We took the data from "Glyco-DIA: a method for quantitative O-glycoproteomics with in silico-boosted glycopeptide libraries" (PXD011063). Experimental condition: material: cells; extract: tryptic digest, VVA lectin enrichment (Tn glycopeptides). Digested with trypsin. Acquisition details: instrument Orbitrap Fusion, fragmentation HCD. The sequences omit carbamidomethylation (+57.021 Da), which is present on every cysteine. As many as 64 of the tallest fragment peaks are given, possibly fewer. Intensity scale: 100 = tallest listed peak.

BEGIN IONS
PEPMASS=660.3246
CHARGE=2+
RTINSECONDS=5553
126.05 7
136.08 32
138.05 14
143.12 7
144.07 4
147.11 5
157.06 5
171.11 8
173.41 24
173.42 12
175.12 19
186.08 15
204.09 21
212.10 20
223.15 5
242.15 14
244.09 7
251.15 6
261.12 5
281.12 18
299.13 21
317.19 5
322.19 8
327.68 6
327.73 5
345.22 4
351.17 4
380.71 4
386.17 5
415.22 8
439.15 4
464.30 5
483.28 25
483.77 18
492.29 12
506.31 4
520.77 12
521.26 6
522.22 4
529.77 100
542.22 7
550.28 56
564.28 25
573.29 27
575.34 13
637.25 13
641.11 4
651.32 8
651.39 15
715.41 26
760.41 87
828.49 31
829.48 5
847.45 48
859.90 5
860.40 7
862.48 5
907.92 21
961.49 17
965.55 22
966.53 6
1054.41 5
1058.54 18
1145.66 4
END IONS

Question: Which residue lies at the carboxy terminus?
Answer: Arginine (R).

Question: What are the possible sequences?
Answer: SSSPNSPLPMFR
Reliability: near certain
Close rivals: none in contention

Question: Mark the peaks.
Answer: 175.12 = y1, 322.19 = y2, 550.28 = y4, 760.41 = y6, 380.71 = y6++, 847.45 = y7, 961.49 = y8, 1058.54 = y9, 529.77 = y9++, 573.29 = y10++, 415.22 = y7-H2O++, 520.77 = y9-H2O++, 521.26 = y9-NH3++, 564.28 = y10-H2O++, 157.06 = b2-H2O, 244.09 = b3-H2O, 542.22 = b6-H2O, 651.32 = parent-H2O++, 212.10 = internal PN, 281.12 = internal SPN-H2O, 299.13 = internal SPN, 386.17 = internal SSPN

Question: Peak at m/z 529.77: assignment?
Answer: m/z 529.77 is assigned as y9++, that is, the last 9 residues (PNSPLPMFR), charge 2+.

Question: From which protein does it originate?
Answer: C-myc promoter-binding protein (DENND4A, Q7Z401), residues 726 to 737.

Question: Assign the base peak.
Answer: m/z 529.77: y9++, the last 9 residues (PNSPLPMFR), charge 2+.

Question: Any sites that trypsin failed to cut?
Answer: It has none.